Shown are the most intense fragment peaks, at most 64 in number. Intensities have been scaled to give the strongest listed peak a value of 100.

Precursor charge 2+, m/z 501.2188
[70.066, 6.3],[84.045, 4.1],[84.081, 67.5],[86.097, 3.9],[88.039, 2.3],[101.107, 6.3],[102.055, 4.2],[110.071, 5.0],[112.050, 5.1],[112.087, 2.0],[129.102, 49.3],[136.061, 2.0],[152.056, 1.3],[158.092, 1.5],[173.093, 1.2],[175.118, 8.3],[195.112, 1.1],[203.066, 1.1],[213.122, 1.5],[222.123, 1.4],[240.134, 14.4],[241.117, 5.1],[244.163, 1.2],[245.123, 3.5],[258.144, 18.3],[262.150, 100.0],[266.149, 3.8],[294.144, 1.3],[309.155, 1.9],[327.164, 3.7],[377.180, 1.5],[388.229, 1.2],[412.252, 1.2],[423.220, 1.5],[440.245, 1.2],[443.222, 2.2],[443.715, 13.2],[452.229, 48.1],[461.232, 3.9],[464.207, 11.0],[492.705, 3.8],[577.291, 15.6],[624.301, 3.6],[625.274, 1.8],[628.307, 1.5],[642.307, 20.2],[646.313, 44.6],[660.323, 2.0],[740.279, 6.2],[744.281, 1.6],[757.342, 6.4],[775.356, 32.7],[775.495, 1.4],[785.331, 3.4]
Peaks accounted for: 175.118 (y1 +R), 262.150 (y2 +S), 377.180 (y3 +D), 464.207 (y4 +S), 577.291 (y5 +L), 744.281 (y6 +S(ph)), 258.144 (b2 +KE), 740.279 (b6), 158.092 (y1-NH3), 245.123 (y2-NH3), 646.313 (y6-H3PO4), 775.356 (y7-H3PO4), 240.134 (b2-H2O), 241.117 (b2-NH3), 327.164 (b3-H3PO4), 440.245 (b4-H3PO4), 642.307 (b6-H3PO4), 101.107 (a1), 452.229 (parent-H3PO4++), 492.705 (parent-NH3++), 203.066 (internal SD), 84.045 (Imm-E-H2O), 84.081 (Imm-K-NH3), 86.097 (Imm-L/I), 88.039 (Imm-D), 102.055 (Imm-E), 112.087 (Imm-R-NH3)
Peptide candidates: {"KES(ph)LSDSR": "99%"}
Elemental formula: C36H65N12O19P
Mass error: +0.4 ppm
Intensity explained: 77%
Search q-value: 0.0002
Measured neutral mass: 1000.423 Da

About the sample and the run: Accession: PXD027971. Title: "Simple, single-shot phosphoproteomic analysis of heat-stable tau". Species listed for the study: Macaca mulatta and Rattus norvegicus. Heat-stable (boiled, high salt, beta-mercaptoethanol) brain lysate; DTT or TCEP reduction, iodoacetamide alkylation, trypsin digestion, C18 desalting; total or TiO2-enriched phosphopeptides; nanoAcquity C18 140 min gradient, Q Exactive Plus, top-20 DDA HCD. Sample conditions: material: dorsolateral prefrontal cortex; time: 7 years of age; age group: young; extract: heat-stable fraction, TiO2 phosphopeptide enrichment. Digest: trypsin.